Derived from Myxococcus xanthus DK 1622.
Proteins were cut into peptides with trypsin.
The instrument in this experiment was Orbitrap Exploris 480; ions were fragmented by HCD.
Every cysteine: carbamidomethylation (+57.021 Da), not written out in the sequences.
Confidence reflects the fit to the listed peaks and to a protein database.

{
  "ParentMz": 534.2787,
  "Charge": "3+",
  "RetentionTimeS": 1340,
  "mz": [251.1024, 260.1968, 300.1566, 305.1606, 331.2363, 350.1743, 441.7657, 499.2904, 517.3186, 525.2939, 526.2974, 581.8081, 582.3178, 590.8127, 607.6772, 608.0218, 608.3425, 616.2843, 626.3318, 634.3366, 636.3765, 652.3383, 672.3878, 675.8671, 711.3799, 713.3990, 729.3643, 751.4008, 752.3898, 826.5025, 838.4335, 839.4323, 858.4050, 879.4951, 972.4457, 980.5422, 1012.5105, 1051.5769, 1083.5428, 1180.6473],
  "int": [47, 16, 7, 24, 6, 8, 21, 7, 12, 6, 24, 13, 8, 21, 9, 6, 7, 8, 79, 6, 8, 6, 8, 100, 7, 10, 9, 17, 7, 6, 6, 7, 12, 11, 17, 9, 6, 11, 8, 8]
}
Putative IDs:
#1 SYVAEATKDYAAALK (confidence 99%)
PTMs: none
Chemical formula: C72H113N17O24
Cleavages seen: 10 of 14
From protein: DUF2911 domain-containing protein (MXAN_6196, Q1CZ46)
Observed mass: 1599.814 Da
Termini: one end was not made by the enzyme
Fragment ions:
- 251.1024: b2
- 260.1968: y2
- 300.1566: int. VAE
- 331.2363: y3
- 350.1743: b3
- 526.2974: y10++
- 581.8081: y11-H2O++
- 590.8127: y11++
- 626.3318: y12++
- 636.3765: y6
- 675.8671: y13++
- 751.4008: y7
- 879.4951: y8
- 980.5422: y9
- 1051.5769: y10